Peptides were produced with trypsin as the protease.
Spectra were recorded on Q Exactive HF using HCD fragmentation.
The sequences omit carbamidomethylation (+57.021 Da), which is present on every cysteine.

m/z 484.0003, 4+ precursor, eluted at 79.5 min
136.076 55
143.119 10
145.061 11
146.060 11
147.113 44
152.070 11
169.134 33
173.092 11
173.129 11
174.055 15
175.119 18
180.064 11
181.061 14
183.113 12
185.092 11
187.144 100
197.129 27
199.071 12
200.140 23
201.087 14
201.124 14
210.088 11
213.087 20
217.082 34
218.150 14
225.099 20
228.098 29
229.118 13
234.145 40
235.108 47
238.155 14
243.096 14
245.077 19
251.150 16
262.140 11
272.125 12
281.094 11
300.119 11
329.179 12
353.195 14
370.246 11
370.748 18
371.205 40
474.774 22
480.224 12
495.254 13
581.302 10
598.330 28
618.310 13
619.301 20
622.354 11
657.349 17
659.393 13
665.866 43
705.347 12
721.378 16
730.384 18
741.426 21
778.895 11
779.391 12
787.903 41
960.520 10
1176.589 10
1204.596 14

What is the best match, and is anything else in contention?
* GSTIDESQRFTINLHSK, probability 99%

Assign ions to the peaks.
147.113  y1
665.866  y11 2+
787.903  y13 2+
234.145  y2
371.205  y3
228.098  b3-H2O
598.330  y5
730.384  y12 2+
657.349  y11-NH3 2+
721.378  y12-H2O 2+
353.195  y3-H2O
779.391  y13-NH3 2+
145.061  b2
622.354  y10 2+
778.895  y13-H2O 2+
581.302  y5-NH3

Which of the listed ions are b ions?
b2.